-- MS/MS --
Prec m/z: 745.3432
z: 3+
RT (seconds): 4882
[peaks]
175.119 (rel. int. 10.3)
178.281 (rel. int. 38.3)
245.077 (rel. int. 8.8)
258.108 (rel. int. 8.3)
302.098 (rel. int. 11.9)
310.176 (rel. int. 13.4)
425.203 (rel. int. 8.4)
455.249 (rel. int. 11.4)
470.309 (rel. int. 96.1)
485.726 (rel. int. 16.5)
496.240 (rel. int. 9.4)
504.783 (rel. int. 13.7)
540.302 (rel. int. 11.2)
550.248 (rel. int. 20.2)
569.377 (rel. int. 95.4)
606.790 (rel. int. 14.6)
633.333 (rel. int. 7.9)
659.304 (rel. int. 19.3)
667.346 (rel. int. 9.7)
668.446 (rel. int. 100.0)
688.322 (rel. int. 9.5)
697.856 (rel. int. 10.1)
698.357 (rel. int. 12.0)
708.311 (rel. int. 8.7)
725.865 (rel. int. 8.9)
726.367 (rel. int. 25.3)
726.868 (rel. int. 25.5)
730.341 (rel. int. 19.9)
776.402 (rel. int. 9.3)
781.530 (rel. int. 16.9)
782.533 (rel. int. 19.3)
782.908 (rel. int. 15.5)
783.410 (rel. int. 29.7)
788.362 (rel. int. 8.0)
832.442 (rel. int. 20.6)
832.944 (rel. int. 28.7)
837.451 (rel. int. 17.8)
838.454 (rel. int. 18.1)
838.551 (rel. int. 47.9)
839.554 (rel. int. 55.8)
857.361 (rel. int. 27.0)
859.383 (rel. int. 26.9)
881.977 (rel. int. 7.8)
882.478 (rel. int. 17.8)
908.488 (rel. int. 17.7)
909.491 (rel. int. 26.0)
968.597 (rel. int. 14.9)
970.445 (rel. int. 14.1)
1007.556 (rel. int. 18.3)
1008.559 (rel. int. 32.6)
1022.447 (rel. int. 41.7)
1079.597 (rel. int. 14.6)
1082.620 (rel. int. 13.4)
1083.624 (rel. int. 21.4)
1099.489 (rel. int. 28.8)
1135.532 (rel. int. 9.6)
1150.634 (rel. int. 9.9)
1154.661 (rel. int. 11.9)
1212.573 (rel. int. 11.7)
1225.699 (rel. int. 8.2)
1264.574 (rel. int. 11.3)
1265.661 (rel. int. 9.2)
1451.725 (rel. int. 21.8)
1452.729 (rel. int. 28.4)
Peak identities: {"y_2": 310.176, "y_3": 425.203, "b_8^2": 485.726, "y_4": 496.240, "b_9^2": 550.248, "b_10^2": 606.790, "y_5": 659.304, "b_11^2": 688.322, "b_6-H2O": 708.311, "y_6": 730.341, "b_13^2": 788.362, "b_7": 857.361, "y_7": 859.383, "b_8": 970.445, "y_8": 1022.447, "b_9": 1099.489, "y_9": 1135.532, "b_10": 1212.573, "y_10": 1264.574}
Possible identities:
#1 HNPEFTMIELYEAYADYK: 0.99
Modifications: none
Formula: C103H144N22O32S
Calculated monoisotopic mass: 2233.0038 Da
From protein: Lysine--tRNA ligase (lysS, P37477)
Neutral mass: 2233.008 Da
Order not shown by the fragments: H1-M7, Y17-K18

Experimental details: The sample derives from Bacillus subtilis subsp. subtilis str. 168. Proteolytic enzyme: trypsin. The instrument was Orbitrap Fusion Lumos.